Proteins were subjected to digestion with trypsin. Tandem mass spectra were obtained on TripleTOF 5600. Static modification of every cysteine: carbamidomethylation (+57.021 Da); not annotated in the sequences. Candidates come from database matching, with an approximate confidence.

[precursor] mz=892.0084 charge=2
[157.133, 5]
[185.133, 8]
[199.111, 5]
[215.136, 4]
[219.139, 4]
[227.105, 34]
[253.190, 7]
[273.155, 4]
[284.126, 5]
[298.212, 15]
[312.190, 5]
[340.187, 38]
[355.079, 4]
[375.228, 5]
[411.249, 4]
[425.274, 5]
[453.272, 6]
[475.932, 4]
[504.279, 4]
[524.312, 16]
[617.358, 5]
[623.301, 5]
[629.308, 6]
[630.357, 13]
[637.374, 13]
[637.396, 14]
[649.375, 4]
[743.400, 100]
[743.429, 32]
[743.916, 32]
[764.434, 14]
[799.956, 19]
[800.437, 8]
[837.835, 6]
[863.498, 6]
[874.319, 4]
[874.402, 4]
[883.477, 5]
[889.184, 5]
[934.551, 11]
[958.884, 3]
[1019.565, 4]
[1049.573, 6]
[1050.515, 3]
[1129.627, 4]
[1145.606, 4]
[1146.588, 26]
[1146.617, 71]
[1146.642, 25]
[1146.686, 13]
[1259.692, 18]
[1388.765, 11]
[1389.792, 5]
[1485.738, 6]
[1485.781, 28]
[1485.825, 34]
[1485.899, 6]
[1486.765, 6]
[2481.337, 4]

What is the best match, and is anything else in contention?
* LAIPELPDAVFIESLR [confident]

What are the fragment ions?
ion	m/z
y13++	743.40
y10	1146.62
internal IPE	340.19
internal PE	227.11
y13	1485.78
y14++	799.96
y11	1259.69
b5	524.31
b3	298.21
y6	764.43
b6	637.40
y11++	630.36
y8	934.55
y12	1388.77
internal IPEL	453.27
y7	863.50
y9	1049.57
internal PDA	284.13
prec-NH3++	883.48
a2	157.13
y5	617.36
y3	375.23
internal PELPDA	623.30
y4	504.28
b10	1019.57